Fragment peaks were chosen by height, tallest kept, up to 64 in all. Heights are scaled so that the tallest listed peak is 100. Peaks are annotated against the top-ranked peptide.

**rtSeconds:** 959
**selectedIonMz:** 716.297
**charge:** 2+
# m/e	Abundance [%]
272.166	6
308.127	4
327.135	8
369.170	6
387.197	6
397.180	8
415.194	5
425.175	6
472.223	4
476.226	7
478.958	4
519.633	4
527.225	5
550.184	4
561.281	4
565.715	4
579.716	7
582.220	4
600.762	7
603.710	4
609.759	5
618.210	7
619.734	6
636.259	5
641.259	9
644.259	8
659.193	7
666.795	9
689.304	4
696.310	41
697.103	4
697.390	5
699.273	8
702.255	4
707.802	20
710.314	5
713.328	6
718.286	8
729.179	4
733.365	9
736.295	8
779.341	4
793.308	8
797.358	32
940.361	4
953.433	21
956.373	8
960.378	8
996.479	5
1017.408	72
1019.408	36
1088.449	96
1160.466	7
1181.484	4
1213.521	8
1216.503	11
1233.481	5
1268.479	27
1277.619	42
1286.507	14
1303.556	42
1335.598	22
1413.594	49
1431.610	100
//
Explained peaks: {"y4": 476.226, "y6 +GY": 696.310, "y7 +T": 797.358, "y8 +M[Dioxidation]": 960.378, "y9 +G": 1017.408, "y10 +A": 1088.449, "y11 +Q": 1216.503, "y12 +S": 1303.556, "b5": 415.194, "b6 +G": 472.223, "b8 +M[Dioxidation]T": 736.295, "b9 +G": 793.308, "b10 +Y": 956.373, "y7-H2O": 779.341, "y12-NH3": 1286.507, "b4-NH3": 327.135, "b5-H2O": 397.180, "b7-NH3": 618.210, "b8-H2O": 718.286, "a5": 387.197, "p-NH3²⁺": 707.802}
ID: GASQAGM[Dioxidation]TGYGM[Oxidation]PR - 85% / other - 15%
Modifications: dioxidation on M7 and oxidation on M12
Chemical formula: C56H90N18O22S2
Monoisotopic mass: 1430.5918 Da
Bond coverage: 9 of 13
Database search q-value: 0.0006
Measured neutral mass: 1430.579 Da

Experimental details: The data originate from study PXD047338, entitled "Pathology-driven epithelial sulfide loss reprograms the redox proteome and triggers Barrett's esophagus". The specimen is from Homo sapiens. The proteins were cleaved with trypsin. What were the spectra measured on? timsTOF Pro 2.